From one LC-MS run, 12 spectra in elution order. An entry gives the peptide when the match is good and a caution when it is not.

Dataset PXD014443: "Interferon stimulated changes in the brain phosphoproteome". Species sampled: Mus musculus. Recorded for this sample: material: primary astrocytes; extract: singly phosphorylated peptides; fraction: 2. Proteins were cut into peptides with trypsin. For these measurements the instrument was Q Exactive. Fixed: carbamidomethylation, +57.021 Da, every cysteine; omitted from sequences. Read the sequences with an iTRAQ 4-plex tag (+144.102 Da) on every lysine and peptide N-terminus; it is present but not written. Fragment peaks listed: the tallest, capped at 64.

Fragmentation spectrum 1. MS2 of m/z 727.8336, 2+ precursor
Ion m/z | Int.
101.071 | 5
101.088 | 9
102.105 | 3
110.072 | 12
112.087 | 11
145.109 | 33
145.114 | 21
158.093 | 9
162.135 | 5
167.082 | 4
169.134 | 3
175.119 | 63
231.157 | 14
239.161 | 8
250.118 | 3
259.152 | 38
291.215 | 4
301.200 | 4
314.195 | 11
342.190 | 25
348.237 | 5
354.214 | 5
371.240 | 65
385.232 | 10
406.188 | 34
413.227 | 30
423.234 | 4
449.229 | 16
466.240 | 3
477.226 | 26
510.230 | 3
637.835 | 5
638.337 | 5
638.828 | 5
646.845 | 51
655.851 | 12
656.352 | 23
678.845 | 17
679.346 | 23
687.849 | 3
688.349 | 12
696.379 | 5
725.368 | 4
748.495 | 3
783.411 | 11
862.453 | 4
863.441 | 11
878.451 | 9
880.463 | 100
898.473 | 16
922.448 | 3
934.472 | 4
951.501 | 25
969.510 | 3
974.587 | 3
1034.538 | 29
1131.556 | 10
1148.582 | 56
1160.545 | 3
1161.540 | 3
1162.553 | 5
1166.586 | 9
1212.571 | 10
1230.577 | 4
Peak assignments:
ion	m/z
y1	175.119
y3	371.240
b1	259.152
b2	406.188
b3	477.226
y1-NH3	158.093
y3-NH3	354.214
y6-H3PO4	696.379
y7-H3PO4	783.411
y8-H3PO4	880.463
y9-H3PO4	951.501
b2-CH4SO	342.190
b3-CH4SO	413.227
b6-CH4SO	725.368
a1	231.157
a3	449.229
precursor-H3PO4++	678.845
immonium Q	101.071
immonium R-NH3	112.087
cleaved tag	145.109
precursor-H3PO4++ isotope	679.346
Best candidate: NM[+15.9949]APSQQS[+79.9663]PVR
Probability: 0.95

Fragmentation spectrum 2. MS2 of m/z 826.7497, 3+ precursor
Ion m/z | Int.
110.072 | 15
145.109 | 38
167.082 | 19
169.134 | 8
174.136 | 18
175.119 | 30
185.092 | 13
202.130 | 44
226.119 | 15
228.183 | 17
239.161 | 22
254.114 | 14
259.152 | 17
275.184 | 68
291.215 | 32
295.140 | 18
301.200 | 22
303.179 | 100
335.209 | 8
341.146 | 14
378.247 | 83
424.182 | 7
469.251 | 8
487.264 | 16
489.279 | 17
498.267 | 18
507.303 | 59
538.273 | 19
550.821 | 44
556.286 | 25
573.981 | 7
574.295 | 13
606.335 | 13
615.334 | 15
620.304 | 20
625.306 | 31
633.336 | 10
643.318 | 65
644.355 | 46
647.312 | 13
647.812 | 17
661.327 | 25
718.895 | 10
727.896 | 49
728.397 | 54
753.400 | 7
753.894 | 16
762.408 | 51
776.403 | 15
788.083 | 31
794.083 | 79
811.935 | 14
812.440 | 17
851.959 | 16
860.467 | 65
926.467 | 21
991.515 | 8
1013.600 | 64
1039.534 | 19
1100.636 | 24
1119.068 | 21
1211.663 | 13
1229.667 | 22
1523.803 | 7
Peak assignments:
ion	m/z
y1	291.215
y2	378.247
y4	644.355
y6	1013.600
y6++	507.303
y7	1100.636
y7++	550.821
y8	1229.667
y8++	615.334
y10++	727.896
b1	202.130
b2	303.179
b4	487.264
b5	574.295
b6	661.327
y3-H2O	489.279
y8-H2O	1211.663
y8-H2O++	606.335
y10-H2O++	718.895
y11-H3PO4	1523.803
y11-H3PO4++	762.408
y12-H3PO4++	811.935
y13-H3PO4++	860.467
y17-H3PO4++	1039.534
b4-H2O	469.251
b5-H2O	556.286
b6-H2O	643.318
b9-H3PO4	926.467
a1	174.136
a2	275.184
a6	633.336
precursor-H3PO4+++	794.083
internal PS-H2O	167.082
internal PS	185.092
internal PQ	226.119
immonium H	110.072
cleaved tag	145.109
y10++ isotope	728.397
y12-H3PO4++ isotope	812.440
Best candidate: GTPSSSPVS[+79.9663]PQESPKHESK
Probability: 0.99

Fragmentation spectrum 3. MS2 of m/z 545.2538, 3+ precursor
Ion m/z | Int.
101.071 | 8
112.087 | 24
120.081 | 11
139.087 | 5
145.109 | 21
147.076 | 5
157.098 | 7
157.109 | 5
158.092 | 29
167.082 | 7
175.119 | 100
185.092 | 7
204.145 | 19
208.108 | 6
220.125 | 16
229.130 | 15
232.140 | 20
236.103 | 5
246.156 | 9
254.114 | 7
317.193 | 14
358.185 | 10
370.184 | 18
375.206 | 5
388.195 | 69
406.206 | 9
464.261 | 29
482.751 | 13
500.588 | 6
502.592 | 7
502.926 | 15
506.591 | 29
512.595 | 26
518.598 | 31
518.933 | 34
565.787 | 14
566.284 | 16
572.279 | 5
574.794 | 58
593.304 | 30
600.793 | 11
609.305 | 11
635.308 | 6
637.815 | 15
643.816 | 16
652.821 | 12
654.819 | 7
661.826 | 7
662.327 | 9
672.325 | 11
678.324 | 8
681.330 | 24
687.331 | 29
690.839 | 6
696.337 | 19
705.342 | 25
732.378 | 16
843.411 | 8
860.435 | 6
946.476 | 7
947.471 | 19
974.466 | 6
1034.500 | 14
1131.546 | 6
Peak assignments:
ion	m/z
y1	175.119
y2	246.156
y3	317.193
y4	464.261
y5	593.304
y6++	375.206
y8++	482.751
y10++	574.794
b1	232.140
y1-H2O	157.109
y1-NH3	158.092
y2-NH3	229.130
y6-NH3	732.378
y7-NH3	860.435
y8-NH3	947.471
y9-NH3	1034.500
y10-NH3	1131.546
y10-H2O++	565.787
y10-NH3++	566.284
y11-H3PO4++	609.305
y12-H3PO4++	652.821
b3-H3PO4	388.195
b5-H3PO4	572.279
b12-H3PO4++	681.330
a1	204.145
precursor-H3PO4+++	512.595
internal PS-CO	157.098
internal PS-H2O	167.082
internal PS	185.092
immonium Q	101.071
immonium R-NH3	112.087
immonium F	120.081
cleaved tag	145.109
Best candidate: SSS[+79.9663]PSSQREFAAR
Probability: 0.90

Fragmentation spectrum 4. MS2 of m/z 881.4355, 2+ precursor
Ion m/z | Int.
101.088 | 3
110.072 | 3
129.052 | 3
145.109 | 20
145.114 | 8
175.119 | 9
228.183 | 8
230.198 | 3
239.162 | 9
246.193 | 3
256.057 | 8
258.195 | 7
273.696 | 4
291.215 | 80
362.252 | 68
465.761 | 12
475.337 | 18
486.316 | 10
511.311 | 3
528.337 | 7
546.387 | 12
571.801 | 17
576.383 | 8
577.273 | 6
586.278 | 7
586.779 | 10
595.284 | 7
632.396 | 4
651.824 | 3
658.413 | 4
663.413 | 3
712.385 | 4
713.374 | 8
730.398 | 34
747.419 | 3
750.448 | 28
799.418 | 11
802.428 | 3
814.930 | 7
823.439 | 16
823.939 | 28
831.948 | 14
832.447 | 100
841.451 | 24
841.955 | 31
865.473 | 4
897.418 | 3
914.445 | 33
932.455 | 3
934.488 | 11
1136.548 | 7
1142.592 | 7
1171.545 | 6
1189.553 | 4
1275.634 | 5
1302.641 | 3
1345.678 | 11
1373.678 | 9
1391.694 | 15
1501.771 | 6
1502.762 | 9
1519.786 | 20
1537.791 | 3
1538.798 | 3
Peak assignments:
ion	m/z
y1	291.215
y2	362.252
y3	475.337
y4	576.383
y5	663.413
y6	750.448
y7	865.473
b1	258.195
b3	528.337
b5	730.398
y8-H3PO4	934.488
y10-H3PO4	1136.548
b3-NH3	511.311
b5-H2O	712.385
b5-NH3	713.374
b6-H3PO4	799.418
b7-H3PO4	914.445
b10-H3PO4	1189.553
b10-H3PO4++	595.284
b11-H3PO4	1302.641
b11-H3PO4++	651.824
b12-H3PO4	1373.678
a1	230.198
precursor-H3PO4++	832.447
cleaved tag	145.109
Best candidate: LNRSDS[+79.9663]DSSTLAK
Probability: 0.99

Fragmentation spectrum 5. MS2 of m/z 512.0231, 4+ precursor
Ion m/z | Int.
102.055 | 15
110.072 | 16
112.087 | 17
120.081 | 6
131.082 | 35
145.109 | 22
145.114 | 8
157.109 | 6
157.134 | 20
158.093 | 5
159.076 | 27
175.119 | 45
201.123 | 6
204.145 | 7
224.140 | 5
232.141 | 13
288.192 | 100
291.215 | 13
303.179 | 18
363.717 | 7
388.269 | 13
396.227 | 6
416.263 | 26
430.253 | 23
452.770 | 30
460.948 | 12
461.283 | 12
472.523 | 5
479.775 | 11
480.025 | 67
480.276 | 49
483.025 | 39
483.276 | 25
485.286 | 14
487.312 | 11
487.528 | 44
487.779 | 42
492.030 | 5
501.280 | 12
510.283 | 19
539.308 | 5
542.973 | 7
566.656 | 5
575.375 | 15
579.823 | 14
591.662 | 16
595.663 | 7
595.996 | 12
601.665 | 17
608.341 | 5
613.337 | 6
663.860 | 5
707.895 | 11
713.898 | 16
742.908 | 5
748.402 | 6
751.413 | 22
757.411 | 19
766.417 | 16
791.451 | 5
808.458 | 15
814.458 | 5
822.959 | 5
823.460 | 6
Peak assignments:
ion	m/z
y1	175.119
y4	575.375
y4++	288.192
y6	791.451
y6++	396.227
y7++	452.770
y8++	510.283
y10+++	430.253
b1	232.141
b2	303.179
b3	416.263
y1-H2O	157.109
y1-NH3	158.093
y3-NH3	487.312
y8-H2O++	501.280
y9-NH3++	579.823
y13-H3PO4++	766.417
y14-H3PO4++	822.959
b4-H3PO4	485.286
a1	204.145
a3	388.269
precursor-H3PO4++++	487.528
internal SL	201.123
immonium E	102.055
immonium R-NH3	112.087
cleaved tag	145.109
precursor-H3PO4++++ isotope	487.779
y14-H3PO4++ isotope	823.460
Best candidate: SALS[+79.9663]SSLRDLSEAGKR
Probability: 0.40
Runners-up: SALSS[+79.9663]SLRDLSEAGKR - 0.30; SALSSS[+79.9663]LRDLSEAGKR - 0.30
Localization is not certain.

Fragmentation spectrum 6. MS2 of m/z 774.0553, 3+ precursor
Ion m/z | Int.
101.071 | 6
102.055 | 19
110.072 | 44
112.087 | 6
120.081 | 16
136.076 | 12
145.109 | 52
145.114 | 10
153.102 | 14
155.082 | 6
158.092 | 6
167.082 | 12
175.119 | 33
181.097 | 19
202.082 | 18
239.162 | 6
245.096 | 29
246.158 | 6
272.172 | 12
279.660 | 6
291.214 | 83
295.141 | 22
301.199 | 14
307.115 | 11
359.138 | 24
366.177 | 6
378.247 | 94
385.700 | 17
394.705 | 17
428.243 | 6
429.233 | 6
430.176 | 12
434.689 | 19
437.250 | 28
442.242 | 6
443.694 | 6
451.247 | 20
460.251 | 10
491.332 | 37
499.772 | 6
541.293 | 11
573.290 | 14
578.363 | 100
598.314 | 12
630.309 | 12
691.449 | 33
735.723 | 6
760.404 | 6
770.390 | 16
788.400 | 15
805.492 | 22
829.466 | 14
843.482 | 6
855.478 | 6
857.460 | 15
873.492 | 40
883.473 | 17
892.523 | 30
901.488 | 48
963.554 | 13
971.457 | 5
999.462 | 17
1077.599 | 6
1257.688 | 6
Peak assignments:
ion	m/z
y1	291.214
y2	378.247
y3	491.332
y4	578.363
y5	691.449
y6	805.492
y7	892.523
y8	963.554
y9	1077.599
b1	246.158
b6++	443.694
b7	999.462
y11-CH4SO	1257.688
b4-H3PO4++	279.660
b6-H3PO4	788.400
b6-H3PO4++	394.705
b6-H2O++	434.689
b7-H3PO4	901.488
b7-H3PO4++	451.247
b8-H3PO4++	499.772
b9-H3PO4++	573.290
b10-H3PO4++	630.309
internal SN	202.082
internal PM[+15.9949]	245.096
internal PM[+15.9949]N	359.138
internal PM[+15.9949]NA	430.176
immonium E	102.055
immonium R-NH3	112.087
cleaved tag	145.109
Best candidate: TS[+79.9663]SRETIPM[+15.9949]NASNLSLSK
Probability: 0.50
Runners-up: TSS[+79.9663]RETIPM[+15.9949]NASNLSLSK - 0.40; T[+79.9663]SSRETIPM[+15.9949]NASNLSLSK - 0.05
Localization is not certain.

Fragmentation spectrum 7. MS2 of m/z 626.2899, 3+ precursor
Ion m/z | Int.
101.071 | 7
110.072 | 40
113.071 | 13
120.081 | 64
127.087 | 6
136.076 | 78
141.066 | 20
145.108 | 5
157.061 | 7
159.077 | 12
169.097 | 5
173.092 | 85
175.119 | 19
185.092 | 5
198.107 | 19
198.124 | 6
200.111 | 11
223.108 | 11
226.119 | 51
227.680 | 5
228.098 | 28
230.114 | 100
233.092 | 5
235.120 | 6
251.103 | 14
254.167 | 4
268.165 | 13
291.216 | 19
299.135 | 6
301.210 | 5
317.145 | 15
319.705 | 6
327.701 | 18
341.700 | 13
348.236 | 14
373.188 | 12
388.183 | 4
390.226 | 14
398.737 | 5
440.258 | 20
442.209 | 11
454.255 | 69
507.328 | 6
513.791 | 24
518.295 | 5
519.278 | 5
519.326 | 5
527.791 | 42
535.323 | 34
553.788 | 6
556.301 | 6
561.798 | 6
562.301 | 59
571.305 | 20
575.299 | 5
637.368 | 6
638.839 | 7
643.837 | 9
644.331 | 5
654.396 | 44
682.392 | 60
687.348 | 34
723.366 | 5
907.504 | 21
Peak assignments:
ion	m/z
b1	301.210
b3	535.323
b3++	268.165
b4	682.392
b4++	341.700
b5++	390.226
b6	907.504
b6++	454.255
b7++	527.791
b8++	571.305
y2-H3PO4	173.092
y3-H3PO4	230.114
y4-H3PO4	317.145
y5-H3PO4	388.183
b3-NH3	518.295
b7-NH3++	519.278
b8-H2O++	562.301
b9-H2O++	643.837
b9-NH3++	644.331
b10-H2O++	687.348
a3	507.328
a4	654.396
internal SA-H2O	141.066
internal SA	159.077
internal PQ-CO	198.124
internal SY-CO	223.108
internal PQ	226.119
internal SY-H2O	233.092
internal PH	235.120
internal SY	251.103
internal FPQ	373.188
immonium Q	101.071
immonium H	110.072
immonium F	120.081
immonium Y	136.076
cleaved tag	145.108
Best candidate: RPHFPQFSYSASGT[+79.9663]A
Probability: 0.55
Runners-up: RPHFPQFS[+79.9663]YSASGTA - 0.30; RPHFPQFSYS[+79.9663]ASGTA - 0.05
Localization is not certain.

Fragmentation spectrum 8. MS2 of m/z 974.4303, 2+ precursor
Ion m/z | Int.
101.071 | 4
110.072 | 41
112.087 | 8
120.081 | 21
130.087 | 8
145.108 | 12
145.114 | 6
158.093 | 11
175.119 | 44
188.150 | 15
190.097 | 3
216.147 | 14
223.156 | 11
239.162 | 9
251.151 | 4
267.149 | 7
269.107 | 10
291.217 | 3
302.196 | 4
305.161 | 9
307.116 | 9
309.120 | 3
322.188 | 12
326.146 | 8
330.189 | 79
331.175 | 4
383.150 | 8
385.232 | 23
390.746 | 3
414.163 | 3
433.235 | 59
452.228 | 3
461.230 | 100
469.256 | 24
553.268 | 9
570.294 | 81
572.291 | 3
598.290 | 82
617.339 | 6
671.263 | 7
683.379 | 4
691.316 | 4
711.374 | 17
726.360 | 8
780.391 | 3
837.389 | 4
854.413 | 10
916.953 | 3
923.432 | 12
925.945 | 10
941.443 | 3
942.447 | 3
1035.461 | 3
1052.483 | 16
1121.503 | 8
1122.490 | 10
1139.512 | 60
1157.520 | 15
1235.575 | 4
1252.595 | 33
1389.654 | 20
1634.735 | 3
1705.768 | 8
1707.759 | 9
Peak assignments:
ion	m/z
y1	175.119
y2	322.188
y3	469.256
y5	726.360
y6	854.413
b1	216.147
b2	330.189
b3	461.230
b4	598.290
b5	711.374
y1-NH3	158.093
y2-NH3	305.161
y3-NH3	452.228
y6-NH3	837.389
y7-H3PO4	923.432
y8-H3PO4	1052.483
y9-H3PO4	1139.512
y11-H3PO4	1389.654
y13-H3PO4	1634.735
b6-H2O	780.391
b10-H3PO4	1252.595
b11-H3PO4++	691.316
a1	188.150
a2	302.196
a3	433.235
a4	570.294
a5	683.379
internal HI-CO	223.156
internal HI	251.151
internal MH	269.107
internal NMH	383.150
immonium Q	101.071
immonium H	110.072
immonium R-NH3	112.087
immonium F	120.081
cleaved tag	145.108
Best candidate: ANMHISES[+79.9663]QQEFFR
Probability: 0.75
Runners-up: ANMHIS[+79.9663]ESQQEFFR - 0.25
Localization is not certain.

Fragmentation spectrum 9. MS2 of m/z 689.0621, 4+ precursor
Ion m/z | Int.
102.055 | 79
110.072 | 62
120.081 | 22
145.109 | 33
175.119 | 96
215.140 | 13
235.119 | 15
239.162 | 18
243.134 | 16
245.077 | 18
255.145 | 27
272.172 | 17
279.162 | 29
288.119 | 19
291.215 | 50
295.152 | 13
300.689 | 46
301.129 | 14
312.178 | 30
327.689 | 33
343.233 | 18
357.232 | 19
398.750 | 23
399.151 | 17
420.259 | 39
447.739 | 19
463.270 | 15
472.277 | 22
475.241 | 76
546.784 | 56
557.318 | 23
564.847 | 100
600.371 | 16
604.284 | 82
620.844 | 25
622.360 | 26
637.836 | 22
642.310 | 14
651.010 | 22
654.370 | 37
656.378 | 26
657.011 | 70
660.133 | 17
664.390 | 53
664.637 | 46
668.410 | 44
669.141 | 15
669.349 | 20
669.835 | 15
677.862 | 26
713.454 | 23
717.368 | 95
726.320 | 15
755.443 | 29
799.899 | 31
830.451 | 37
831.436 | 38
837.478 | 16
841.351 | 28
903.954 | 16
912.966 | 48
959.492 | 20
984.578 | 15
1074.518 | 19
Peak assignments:
ion	m/z
y1	175.119
y2	312.178
y3	475.241
y4	604.284
y5	717.368
y6	830.451
y7	959.492
y8	1074.518
y2-NH3	295.152
b3-H3PO4	600.371
b3-H3PO4++	300.689
b4-H3PO4	713.454
b4-H3PO4++	357.232
b5-H2O++	447.739
b6-H3PO4++	472.277
b9-H3PO4++	669.835
immonium E	102.055
immonium H	110.072
cleaved tag	145.109
Best candidate: KNS[+79.9663]ITEIS[+79.9663]DNEDELLEYHR
Probability: 0.80
Runners-up: KNS[+79.9663]IT[+79.9663]EISDNEDELLEYHR - 0.20
Localization is not certain.

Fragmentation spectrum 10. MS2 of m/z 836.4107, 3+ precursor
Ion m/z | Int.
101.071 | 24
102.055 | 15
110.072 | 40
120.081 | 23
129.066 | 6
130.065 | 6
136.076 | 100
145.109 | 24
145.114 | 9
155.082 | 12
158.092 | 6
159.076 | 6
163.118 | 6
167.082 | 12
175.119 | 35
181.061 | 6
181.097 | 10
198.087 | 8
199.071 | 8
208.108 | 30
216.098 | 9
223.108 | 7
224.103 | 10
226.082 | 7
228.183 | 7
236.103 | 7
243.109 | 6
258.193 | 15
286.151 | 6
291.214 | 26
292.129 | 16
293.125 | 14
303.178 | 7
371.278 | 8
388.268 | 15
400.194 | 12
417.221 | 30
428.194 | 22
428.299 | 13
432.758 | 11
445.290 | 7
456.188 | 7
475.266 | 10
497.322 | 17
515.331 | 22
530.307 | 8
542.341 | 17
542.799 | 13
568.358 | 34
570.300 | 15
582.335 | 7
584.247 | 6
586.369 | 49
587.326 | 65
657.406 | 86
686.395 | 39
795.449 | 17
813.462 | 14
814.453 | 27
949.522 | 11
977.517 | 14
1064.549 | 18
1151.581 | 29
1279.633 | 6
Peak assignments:
ion	m/z
y1	175.119
y2	303.178
y3	417.221
y4	530.307
y5	587.326
y6	686.395
y7	814.453
y8	977.517
y9	1064.549
y10	1151.581
y11	1279.633
b1	258.193
b2	371.278
b3	428.299
b4	515.331
b5	586.369
b6	657.406
y1-NH3	158.092
y2-NH3	286.151
y3-NH3	400.194
y5-NH3	570.300
b4-H2O	497.322
b5-H2O	568.358
b8-H3PO4	813.462
internal PG	155.082
internal SA	159.076
internal QS-H2O	198.087
internal QS	216.098
internal NQ	243.109
internal YQ	292.129
immonium Q	101.071
immonium Y	136.076
cleaved tag	145.109
Best candidate: LLGSAASS[+79.9663]PGYQSSYQVGINQR
Probability: 0.80
Runners-up: LLGSAAS[+79.9663]SPGYQSSYQVGINQR - 0.20
Localization is not certain.

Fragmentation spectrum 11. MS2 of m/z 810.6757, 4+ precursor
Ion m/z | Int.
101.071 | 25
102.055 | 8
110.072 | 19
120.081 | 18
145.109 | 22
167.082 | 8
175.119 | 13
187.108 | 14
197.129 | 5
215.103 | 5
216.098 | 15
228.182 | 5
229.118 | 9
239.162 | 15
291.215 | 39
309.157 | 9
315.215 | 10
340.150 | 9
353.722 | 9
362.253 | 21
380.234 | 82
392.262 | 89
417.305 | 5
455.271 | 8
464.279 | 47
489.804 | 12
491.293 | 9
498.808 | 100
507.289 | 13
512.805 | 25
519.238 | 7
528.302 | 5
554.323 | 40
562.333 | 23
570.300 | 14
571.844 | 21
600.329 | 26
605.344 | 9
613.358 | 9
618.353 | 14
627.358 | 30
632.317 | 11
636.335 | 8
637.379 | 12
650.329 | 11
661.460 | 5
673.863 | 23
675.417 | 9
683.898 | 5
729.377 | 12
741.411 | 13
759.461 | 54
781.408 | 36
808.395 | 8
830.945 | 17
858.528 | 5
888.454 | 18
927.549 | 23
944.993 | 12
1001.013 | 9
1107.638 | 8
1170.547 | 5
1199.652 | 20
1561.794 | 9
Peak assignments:
ion	m/z
y1	291.215
y2	392.262
y3	507.289
y4	636.335
y6++	528.302
y8	1199.652
y8++	600.329
y9++	673.863
y11++	781.408
y12++	830.945
y13++	888.454
y14++	944.993
b1	417.305
b5	759.461
b5++	380.234
b6	858.528
y10-NH3++	729.377
b7-H3PO4	927.549
b7-H3PO4++	464.279
b8-H3PO4++	512.805
b10-H3PO4++	627.358
b11-H3PO4++	683.898
b12-H3PO4++	741.411
internal VS	187.108
internal DV	215.103
internal SQ	216.098
internal ID	229.118
immonium Q	101.071
immonium E	102.055
immonium F	120.081
cleaved tag	145.109
Best candidate: KLGGDVS[+79.9663]PTQIDVSQFGSFKEDTK
Probability: 0.99

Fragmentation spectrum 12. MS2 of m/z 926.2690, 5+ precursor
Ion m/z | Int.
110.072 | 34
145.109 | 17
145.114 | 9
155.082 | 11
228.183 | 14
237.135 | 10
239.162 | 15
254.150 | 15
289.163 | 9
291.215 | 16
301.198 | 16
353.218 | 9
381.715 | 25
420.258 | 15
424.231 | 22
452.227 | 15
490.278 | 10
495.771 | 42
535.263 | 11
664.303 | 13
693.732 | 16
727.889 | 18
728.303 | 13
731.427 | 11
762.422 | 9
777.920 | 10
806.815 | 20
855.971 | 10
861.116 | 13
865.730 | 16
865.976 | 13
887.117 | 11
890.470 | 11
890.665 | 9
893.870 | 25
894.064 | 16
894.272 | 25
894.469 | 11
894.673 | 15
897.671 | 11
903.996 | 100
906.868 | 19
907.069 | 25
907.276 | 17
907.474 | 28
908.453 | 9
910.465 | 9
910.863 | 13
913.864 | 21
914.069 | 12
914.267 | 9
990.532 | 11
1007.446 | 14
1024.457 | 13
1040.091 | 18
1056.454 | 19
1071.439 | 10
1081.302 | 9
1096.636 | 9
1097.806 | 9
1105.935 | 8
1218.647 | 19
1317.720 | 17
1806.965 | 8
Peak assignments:
ion	m/z
y1	291.215
y2	420.258
y5	762.422
y5++	381.715
y7	990.532
y7++	495.771
y9	1218.647
y10	1317.720
y11++	727.889
y15++	903.996
y16++	1040.091
y16+++	693.732
y17++	1096.636
y17+++	731.427
y19+++	806.815
b2	289.163
b3	452.227
b5	728.303
b8	1071.439
b4-CH4SO	535.263
b5-CH4SO	664.303
b8-CH4SO	1007.446
b17-H3PO4++	1056.454
a3	424.231
internal PG	155.082
internal VH	237.135
internal PGV	254.150
internal PGVV	353.218
internal PGVVH	490.278
immonium H	110.072
cleaved tag	145.109
Best candidate: GSYM[+15.9949]EVEDNRS[+79.9663]QVETEDLILKPGVVHVIDIDRGEEK
Probability: 0.55
Runners-up: GSYM[+15.9949]EVEDNRSQVET[+79.9663]EDLILKPGVVHVIDIDRGEEK - 0.35
Localization is not certain.